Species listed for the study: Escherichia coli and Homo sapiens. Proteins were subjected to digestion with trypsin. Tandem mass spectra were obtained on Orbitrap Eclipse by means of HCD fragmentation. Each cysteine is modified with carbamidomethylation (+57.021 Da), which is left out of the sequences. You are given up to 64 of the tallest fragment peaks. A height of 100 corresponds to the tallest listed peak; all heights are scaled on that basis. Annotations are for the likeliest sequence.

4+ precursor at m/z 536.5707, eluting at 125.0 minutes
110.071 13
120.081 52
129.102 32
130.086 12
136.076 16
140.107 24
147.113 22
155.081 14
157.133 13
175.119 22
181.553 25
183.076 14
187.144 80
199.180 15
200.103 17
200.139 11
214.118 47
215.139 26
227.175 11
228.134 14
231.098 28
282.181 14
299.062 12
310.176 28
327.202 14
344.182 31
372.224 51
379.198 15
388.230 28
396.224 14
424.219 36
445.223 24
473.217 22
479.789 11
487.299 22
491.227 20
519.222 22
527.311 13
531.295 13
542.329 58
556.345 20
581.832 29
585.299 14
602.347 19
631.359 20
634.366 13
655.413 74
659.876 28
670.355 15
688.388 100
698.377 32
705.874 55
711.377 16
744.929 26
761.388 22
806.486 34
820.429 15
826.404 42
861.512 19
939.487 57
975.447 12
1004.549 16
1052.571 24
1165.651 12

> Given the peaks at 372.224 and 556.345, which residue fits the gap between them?
Spacing 184.121 -> lysine (K) with propionylation, residue mass 184.121.

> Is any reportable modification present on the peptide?
Yes, this peptide carries propionylation on K17.

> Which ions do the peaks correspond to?
147.113 = y1, 372.224 = y4, 556.345 = y5, 806.486 = y7, 581.832 = y10++, 659.876 = y12++, 688.388 = y13++, 744.929 = y14++, 542.329 = b6, 655.413 = b7, 129.102 = y1-H2O, 130.086 = y1-NH3, 200.139 = y2-H2O, 214.118 = AAA internal, 228.134 = LGG internal, 327.202 = LAAA internal, 110.071 = immonium H

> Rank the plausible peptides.
SKLAAAILGGVDQIHIK(+56.03)PGAK
Chance of being right: 0.90